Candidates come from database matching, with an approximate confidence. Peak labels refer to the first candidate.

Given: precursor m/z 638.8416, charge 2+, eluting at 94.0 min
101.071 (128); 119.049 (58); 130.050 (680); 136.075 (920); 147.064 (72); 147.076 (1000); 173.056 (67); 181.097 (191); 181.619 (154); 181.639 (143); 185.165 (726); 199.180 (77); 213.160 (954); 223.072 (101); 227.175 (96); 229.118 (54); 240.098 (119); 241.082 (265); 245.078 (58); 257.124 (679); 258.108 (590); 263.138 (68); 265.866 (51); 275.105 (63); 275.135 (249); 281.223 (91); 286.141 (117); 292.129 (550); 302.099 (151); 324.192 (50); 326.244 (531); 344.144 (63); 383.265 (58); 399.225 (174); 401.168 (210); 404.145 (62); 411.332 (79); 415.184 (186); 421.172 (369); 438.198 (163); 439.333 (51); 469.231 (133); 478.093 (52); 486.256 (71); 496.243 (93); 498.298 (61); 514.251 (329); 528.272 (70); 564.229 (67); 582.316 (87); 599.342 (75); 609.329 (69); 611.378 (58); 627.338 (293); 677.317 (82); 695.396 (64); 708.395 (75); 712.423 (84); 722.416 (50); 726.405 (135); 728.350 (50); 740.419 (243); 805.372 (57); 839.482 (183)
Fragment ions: 147.076 = y1+, 275.135 = y2+, 438.198 = y3+, 213.160 = b2+, 326.244 = b3+, 439.333 = b4+, 611.378 = b6+, 740.419 = b7+, 839.482 = b8+, 130.050 = y1-NH3+, 257.124 = y2-H2O+, 258.108 = y2-NH3+, 421.172 = y3-NH3+, 722.416 = b7-H2O+, 185.165 = a2+, 411.332 = a4+, 712.423 = a7+, 173.056 = int. GD, 199.180 = int. LL-CO, 227.175 = int. LL, 229.118 = int. EV, 245.078 = int. DE, 263.138 = int. VY, 286.141 = int. LGD, 292.129 = int. YQ, 302.099 = int. GDE, 344.144 = int. DEV, 383.265 = int. VLLG, 399.225 = int. LLGD, 401.168 = int. GDEV, 415.184 = int. LGDE, 101.071 = immonium Q, 136.075 = immonium Y
First choice: LVLLGDEVYQQ (confidence 99%)
Chemical formula: C58H93N13O19; Error: -1.9 ppm; Matched intensity: 75%; Measured neutral mass: 1275.669 Da; Termini: one end was not made by the enzyme; Order taken from the database: L1-V2, G5-D6

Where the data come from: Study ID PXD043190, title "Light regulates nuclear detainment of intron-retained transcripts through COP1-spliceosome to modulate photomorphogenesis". The sample under study is from Arabidopsis thaliana. The sample: genotype: DCS2 overexpression (YFP tag); treatment: immunoprecipitation bait DCS2 (YFP tag). The sample was digested using trypsin. Instrument = Orbitrap Fusion; fragmentation = HCD.